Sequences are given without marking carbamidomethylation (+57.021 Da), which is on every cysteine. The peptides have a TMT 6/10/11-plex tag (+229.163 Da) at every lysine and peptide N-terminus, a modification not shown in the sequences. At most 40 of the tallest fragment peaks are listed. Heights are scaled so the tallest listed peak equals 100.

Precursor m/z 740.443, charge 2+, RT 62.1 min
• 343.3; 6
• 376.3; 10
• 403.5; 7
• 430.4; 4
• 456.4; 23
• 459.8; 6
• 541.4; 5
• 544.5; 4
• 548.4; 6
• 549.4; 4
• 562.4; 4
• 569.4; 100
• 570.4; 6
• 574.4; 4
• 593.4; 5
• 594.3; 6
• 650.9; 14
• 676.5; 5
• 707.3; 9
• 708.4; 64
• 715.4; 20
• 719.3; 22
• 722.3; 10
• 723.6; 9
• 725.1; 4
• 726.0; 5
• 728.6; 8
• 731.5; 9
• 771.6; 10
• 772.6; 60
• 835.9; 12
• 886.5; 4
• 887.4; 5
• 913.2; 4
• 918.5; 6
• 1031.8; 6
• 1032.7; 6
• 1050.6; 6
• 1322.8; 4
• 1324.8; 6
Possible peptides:
#1 SIYDPLSVK	99%
Formula: C63[13C]8H116N12[15N]2O19
Source protein: Protein TASOR (Tasor, Q69ZR9)
Measured neutral mass: 1478.871 Da
Order taken from the database: S1-I2, P5-L6, S7-V8
Ion assignments: b4 = 708.4, y5 = 772.6, y1 = 376.3, prec-H2O++ = 731.5, y7 = 1050.6, b6 = 918.5, b3 = 593.4, y6 = 887.4, y3 = 562.4, y3-H2O = 544.5, b2 = 430.4

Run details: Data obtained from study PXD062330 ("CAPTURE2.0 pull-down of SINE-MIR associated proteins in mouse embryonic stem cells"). Sample: Mus musculus. Sample conditions: strain: embryonic stem cells; material: cells; extract: CAPTURE2.0 biotin pull-down (biotinylated dCas9 with MIR-targeting sgRNAs). Proteins were subjected to digestion with trypsin. Fragmentation: CID; instrument: Orbitrap Eclipse. Fragment tolerance: 0.5 m/z.